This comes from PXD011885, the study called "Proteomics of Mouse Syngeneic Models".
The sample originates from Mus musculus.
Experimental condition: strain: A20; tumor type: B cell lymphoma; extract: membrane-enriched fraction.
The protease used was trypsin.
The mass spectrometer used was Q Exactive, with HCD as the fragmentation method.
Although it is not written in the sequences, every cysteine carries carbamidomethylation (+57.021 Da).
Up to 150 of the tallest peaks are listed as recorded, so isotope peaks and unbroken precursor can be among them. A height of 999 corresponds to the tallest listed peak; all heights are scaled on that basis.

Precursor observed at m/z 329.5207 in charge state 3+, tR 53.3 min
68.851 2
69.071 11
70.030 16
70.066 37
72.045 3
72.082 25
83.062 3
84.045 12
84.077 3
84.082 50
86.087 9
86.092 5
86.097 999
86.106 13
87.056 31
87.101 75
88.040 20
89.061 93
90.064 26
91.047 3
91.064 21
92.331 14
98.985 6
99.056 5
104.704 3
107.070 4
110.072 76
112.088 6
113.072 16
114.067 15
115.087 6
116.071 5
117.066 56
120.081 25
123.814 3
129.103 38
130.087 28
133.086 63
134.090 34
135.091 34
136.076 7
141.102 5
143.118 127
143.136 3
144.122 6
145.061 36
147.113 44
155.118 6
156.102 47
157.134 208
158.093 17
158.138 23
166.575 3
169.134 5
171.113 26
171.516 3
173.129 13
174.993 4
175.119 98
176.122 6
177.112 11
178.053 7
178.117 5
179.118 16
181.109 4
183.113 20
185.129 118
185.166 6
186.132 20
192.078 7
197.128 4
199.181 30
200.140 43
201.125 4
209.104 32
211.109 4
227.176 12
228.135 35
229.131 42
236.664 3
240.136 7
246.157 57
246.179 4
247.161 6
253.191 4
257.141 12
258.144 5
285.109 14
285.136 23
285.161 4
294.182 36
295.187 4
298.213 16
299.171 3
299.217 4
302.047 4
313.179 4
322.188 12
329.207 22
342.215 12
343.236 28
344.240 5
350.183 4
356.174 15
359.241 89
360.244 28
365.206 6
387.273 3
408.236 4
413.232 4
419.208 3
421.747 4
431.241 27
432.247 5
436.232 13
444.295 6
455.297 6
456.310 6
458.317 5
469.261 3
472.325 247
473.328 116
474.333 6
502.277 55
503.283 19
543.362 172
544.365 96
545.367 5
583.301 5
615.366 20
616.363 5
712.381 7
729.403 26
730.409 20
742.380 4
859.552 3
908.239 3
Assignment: SGLNIAHFK
Assignment confidence: high
Molecular formula: C45H71N13O12 | Calculated monoisotopic mass: 985.5345 Da | Intensity explained: 56% | Bond coverage: 7 of 8 | Stretches of unproven order: S1-G2
Peak annotations:
y1 +K 147.113
y2 +F 294.182
y3 +H 431.241
y4 +A 502.277
y5 +I 615.366
y6 +N 729.403
y6++ 365.206
y7++ +L 421.747
b2 +SG 145.061
y1-H2O 129.103
y1-NH3 130.087
y6-NH3 712.381
y7-NH3++ 413.232
b3-H2O 240.136
a2 117.066
internal GL-CO 143.118
internal IA-CO 157.134
internal GL 171.113
internal AH-CO 181.109
internal IA 185.129
internal LN-CO 200.140
internal AH 209.104
internal LN 228.135
internal HF-CO 257.141
internal HF 285.136
internal NIA 299.171
internal IAH 322.188
internal AHF 356.174
internal NIAH 436.232
immonium K-NH3 84.082
immonium L/I 86.097
immonium N 87.056
immonium H 110.072
immonium F 120.081
immonium L/I M+1 87.101
internal GL-CO M+1 144.122
internal IA-CO M+1 158.138
internal IA M+1 186.132
internal HF-CO M+1 258.144
y2 M+1 295.187
y3 M+1 432.247
y4 M+1 503.283
y6 M+1 730.409